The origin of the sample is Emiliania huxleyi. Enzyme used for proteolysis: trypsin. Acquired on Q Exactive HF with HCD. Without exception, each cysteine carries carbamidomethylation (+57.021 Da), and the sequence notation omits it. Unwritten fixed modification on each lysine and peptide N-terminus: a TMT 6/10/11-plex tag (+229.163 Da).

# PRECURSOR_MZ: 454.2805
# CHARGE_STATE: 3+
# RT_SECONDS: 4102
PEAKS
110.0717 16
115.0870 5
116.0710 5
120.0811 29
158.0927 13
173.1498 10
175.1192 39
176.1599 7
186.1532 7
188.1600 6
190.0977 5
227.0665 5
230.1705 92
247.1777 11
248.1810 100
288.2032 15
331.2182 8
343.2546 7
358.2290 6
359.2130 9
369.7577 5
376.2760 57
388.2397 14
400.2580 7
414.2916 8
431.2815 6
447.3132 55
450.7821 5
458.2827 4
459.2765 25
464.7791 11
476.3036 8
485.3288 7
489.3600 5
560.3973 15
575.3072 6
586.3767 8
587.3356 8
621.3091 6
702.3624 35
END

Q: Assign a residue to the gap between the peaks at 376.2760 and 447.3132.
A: They sit 71.0372 apart, and that matches alanine (A) (residue mass 71.0371).

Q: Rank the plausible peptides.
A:
#1 TGAQDVIAK, 0.99

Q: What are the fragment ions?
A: 230.1705 intact tag; 331.2182 b1; 376.2760 y1; 388.2397 b2; 431.2815 a3; 447.3132 y2; 459.2765 b3; 560.3973 y3; 587.3356 b4; 702.3624 b5

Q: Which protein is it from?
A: ATP synthase subunit b', chloroplastic (atpF2, Q4G3A0), residues 91 to 99.

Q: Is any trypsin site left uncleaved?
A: There are none.

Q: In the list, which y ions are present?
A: y1, y2 and y3.

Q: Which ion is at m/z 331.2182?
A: The peak at m/z 331.2182 is the ion b1, which here means the first residue (T), charge 1+.